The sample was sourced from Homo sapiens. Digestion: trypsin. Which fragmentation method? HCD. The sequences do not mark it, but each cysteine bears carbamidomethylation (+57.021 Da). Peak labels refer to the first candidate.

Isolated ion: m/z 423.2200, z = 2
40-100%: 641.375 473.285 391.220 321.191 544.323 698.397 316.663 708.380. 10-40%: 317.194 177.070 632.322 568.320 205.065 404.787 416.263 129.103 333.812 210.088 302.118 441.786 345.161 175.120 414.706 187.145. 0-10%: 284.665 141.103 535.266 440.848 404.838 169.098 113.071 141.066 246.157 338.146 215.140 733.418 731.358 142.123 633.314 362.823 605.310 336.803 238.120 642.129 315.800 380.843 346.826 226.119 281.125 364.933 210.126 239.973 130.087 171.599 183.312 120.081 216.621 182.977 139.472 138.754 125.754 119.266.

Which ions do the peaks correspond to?
175.120 → y1 +R
246.157 → y2 +A
317.194 → y3 +A
416.263 → y4 +V
473.285 → y5 +G
544.323 → y6 +A
641.375 → y7 +P
321.191 → y7 2+
698.397 → y8 +G
205.065 → b2 +M[+15.9949]G
302.118 → b3 +P
141.066 → b2-CH4SO
238.120 → b3-CH4SO
177.070 → a2
391.220 → p-CH4SO 2+
414.706 → p-NH3 2+
141.103 → internal-PA-CO
169.098 → internal-PA
226.119 → internal-GPA

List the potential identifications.
M[+15.9949]GPAGVAAR
ID confidence: confident

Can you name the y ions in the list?
y1, y2, y3, y4, y5, y6, y7 and y8.

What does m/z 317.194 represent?
The signal at m/z 317.194 corresponds to y3, namely the last 3 residues (AAR), charge 1+.